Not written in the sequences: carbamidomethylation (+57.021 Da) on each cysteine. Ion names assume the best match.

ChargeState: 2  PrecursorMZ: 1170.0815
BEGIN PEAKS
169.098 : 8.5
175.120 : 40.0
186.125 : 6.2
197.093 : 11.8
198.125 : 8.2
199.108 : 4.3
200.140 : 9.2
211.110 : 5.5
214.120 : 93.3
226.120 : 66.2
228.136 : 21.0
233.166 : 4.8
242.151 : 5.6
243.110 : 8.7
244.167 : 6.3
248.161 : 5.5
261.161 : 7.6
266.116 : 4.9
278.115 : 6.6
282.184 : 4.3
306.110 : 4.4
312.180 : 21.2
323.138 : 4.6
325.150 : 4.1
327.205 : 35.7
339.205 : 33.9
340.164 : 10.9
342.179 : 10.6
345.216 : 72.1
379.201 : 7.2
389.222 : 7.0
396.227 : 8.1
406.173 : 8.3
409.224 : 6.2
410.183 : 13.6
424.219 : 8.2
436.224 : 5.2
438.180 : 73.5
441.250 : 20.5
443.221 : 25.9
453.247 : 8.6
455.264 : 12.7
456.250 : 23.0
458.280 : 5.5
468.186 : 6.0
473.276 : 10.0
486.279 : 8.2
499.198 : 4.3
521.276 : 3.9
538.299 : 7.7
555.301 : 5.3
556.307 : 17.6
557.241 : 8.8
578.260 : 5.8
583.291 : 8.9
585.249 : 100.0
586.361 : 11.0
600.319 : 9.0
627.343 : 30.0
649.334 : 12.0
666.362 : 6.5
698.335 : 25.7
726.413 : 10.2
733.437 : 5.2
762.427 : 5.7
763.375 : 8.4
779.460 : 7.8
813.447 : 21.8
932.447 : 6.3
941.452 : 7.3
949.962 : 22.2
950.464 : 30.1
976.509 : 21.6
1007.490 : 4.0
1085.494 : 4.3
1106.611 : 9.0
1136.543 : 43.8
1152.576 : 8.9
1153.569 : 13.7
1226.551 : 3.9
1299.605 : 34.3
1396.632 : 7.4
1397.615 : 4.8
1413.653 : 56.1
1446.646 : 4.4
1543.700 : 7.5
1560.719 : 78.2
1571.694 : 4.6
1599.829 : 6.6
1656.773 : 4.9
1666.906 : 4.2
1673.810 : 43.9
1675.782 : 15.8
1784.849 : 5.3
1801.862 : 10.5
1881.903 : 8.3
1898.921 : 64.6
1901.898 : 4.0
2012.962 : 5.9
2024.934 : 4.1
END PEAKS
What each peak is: 175.120 = y1+ | 312.180 = y2+ | 443.221 = y3+ | 556.307 = y4+ | 627.343 = y5+ | 726.413 = y6+ | 813.447 = y7+ | 976.509 = y8+ | 1136.543 = y9+ | 1299.605 = y10+ | 1413.653 = y11+ | 1560.719 = y12+ | 1673.810 = y13+ | 1801.862 = y14+ | 1898.921 = y15+ | 949.962 = y15++ | 2012.962 = y16+ | 214.120 = b2+ | 327.205 = b3+ | 441.250 = b4+ | 538.299 = b5+ | 666.362 = b6+ | 1396.632 = y11-NH3+ | 1543.700 = y12-NH3+ | 1656.773 = y13-NH3+ | 1784.849 = y14-NH3+ | 1881.903 = y15-NH3+ | 941.452 = y15-NH3++ | 197.093 = b2-NH3+ | 424.219 = b4-NH3+ | 521.276 = b5-NH3+ | 649.334 = b6-NH3+ | 762.427 = b7-NH3+ | 186.125 = a2+ | 198.125 = internal PQ-CO | 200.140 = internal NL-CO | 226.120 = internal PQ | 228.136 = internal NL | 233.166 = internal LF-CO | 242.151 = internal QL | 261.161 = internal LF | 278.115 = internal NY | 339.205 = internal PQL | 340.164 = internal NPQ | 342.179 = internal NLN | 389.222 = internal QLF | 453.247 = internal LNPQ | 600.319 = internal PQLFN | 950.464 = y15++ M+1
What it could be: {"VNLNPQLFNYCYSVALMHR": "almost certain, 99%"}
Modifications: only the fixed ones
Calculated mass: 2338.1351 Da
Mass error: +5.7 ppm
Stretches of unproven order: V1-N2

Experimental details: Origin (species): Bombyx mori. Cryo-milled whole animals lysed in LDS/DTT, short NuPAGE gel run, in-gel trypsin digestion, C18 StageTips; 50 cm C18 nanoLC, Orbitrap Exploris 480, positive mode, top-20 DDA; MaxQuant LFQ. Conditions of this sample: material: whole animal; time: egg, freshly laid (white); stage: egg. The proteins were cleaved with trypsin. Instrument used: Orbitrap Exploris 480. Fragmentation used: HCD.